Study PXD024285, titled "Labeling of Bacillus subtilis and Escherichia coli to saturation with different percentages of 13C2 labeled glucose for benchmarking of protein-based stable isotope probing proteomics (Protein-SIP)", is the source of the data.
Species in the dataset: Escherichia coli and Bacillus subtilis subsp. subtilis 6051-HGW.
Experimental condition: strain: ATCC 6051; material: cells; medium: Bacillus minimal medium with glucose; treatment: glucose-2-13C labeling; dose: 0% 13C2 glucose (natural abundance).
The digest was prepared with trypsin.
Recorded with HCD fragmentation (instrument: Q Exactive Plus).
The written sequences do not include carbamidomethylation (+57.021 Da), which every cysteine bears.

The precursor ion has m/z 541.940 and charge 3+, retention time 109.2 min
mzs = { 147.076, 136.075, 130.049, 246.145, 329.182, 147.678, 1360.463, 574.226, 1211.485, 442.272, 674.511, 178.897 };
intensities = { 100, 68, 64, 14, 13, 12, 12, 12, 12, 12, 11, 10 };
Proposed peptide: MNEQASYLSQLLVQ
ID confidence: 0.60
Measured neutral mass: 1622.798 Da
Marked peaks: y1-NH3 130.049; immonium Y 136.075; y1 147.076; y2 246.145; internal-LSQ 329.182; b5 574.226